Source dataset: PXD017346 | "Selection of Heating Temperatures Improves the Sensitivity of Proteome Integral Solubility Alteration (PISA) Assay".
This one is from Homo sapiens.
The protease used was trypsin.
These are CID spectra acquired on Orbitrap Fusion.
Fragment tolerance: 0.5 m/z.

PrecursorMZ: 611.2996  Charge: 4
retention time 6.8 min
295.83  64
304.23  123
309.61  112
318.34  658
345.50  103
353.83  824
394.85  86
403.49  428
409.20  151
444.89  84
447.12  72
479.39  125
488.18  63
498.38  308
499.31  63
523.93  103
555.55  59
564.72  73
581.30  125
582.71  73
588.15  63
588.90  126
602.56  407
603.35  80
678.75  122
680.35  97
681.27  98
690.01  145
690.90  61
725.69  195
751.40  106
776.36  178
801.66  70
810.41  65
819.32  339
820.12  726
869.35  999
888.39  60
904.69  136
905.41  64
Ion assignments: 304.23 y2-18; 318.34 b4^2+; 353.83 b5^2+; 403.49 b6^2+; 409.20 y3; 444.89 y8^2+; 498.38 b3; 499.31 b3 M+1; 581.30 y5; 678.75 b19^3+; 680.35 y6; 690.01 y13^2+; 725.69 y14^2+; 751.40 y7; 810.41 y16-18^2+; 819.32 y16^2+; 869.35 y17^2+; 888.39 y8; 904.69 y18^2+
Matches: {"[TMT6plex]-GPNHAVSTAC[Carbamidomethyl]TTGAHAVGDSFR": "secure, 99%"}
PTMs: a TMT 6/10/11-plex tag on the N-terminus and carbamidomethylation on C10
Molecular formula: C99[13C]4H161N32[15N]O34S
Calculated mass: 2441.1709 Da
Precursor mass error: -0.7 ppm
Explained intensity: 64%
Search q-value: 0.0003
Protein: 3-oxoacyl-[acyl-carrier-protein] synthase, mitochondrial (OXSM, Q9NWU1)
Protein positions: 200-221
Taxon: Homo sapiens
Neutral mass: 2441.169 Da
Stretches of unproven order: G1-N3, S7-T8, C10-A14, G18-D19, S20-R22